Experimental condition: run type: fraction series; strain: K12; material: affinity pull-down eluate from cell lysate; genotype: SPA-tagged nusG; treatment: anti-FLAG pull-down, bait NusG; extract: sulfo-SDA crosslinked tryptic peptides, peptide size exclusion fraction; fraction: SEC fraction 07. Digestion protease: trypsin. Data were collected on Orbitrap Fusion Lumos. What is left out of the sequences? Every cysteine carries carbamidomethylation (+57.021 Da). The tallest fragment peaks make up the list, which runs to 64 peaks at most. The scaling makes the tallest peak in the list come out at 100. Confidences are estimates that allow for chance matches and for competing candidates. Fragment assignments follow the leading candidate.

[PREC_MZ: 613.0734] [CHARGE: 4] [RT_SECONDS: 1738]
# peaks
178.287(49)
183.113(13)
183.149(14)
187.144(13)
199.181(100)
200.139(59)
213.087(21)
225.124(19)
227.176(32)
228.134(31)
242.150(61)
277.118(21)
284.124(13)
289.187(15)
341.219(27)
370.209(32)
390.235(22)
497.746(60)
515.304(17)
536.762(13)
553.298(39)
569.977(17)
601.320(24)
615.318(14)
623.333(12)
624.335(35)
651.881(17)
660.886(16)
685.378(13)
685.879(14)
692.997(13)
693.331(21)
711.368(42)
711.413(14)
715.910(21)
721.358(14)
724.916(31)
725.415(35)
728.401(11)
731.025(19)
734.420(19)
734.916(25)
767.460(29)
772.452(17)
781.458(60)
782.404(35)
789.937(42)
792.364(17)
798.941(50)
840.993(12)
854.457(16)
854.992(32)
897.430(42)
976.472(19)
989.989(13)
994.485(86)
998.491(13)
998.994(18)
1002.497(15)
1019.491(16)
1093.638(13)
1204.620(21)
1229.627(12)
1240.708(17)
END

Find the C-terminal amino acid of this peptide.
The residue is lysine (K).

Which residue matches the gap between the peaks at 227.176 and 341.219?
Delta = 114.043; match: asparagine (N) (residue mass 114.043).

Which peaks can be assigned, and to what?
y3 = 289.187 | y4 = 390.235 | y5 = 553.298 | y6 = 624.335 | y7 = 711.368 | y8 = 782.404 | y9 = 897.430 | y10 = 994.485 | y10^2 = 497.746 | y12 = 1204.620 | y19^2 = 998.491 | b2 = 227.176 | b3 = 341.219 | b11^2 = 623.333 | b13^2 = 728.401 | y2-H2O = 200.139 | y10-H2O = 976.472 | a2 = 199.181 | internal-PDA = 284.124 | y19^2 13C = 998.994

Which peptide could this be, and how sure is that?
{"IINITSVHEHTPLPDASAYTAAK": "firm, 99%"}

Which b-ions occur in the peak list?
b2, b3, b11 and b13.